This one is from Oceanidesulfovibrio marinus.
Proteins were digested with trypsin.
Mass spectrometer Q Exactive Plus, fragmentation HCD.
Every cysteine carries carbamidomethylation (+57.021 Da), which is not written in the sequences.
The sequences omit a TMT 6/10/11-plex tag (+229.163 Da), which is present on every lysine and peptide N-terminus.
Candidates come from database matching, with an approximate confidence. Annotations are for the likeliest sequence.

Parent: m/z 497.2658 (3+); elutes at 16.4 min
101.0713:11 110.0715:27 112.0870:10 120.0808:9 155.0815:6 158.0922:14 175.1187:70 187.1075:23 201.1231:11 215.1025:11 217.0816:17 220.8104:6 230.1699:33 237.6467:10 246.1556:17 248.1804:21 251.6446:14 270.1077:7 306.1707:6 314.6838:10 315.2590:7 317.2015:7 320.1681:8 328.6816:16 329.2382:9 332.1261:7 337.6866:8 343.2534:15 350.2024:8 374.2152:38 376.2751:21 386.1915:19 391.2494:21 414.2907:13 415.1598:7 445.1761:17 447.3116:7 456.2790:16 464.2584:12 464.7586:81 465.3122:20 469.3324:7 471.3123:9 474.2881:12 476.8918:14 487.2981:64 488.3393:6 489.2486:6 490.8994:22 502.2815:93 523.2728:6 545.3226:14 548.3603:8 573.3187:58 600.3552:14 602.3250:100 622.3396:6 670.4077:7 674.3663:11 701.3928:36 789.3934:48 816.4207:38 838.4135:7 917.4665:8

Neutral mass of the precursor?
1488.776 Da, where the mass equals 3 times (m/z − 1.00728).

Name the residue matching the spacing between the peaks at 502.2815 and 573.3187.
The spacing comes out at 71.0372. That corresponds to alanine (A), residue mass 71.0371.

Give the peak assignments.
{"y1": 175.1187, "y2": 246.1556, "y3": 374.2152, "y4": 487.2981, "y5": 602.3250, "y6": 701.3928, "y7": 816.4207, "y8": 917.4665, "b1": 317.2015, "b3": 502.2815, "b4": 573.3187, "b5": 674.3663, "b6": 789.3934, "y1-NH3": 158.0922, "a3": 474.2881, "a4": 545.3226, "int DV-CO": 187.1075, "int DV": 215.1025, "int TD": 217.0816, "imm(Q)": 101.0713, "imm(R-NH3)": 112.0870, "tag ion": 230.1699}

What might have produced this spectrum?
#1 SGQATDVDIQAR | 99%

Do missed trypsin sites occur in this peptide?
Zero.

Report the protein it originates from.
ATP-dependent Clp protease proteolytic subunit (clpP, A0A6P1ZFE2), residues 132 to 143.

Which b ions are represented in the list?
b1, b3, b4, b5 and b6.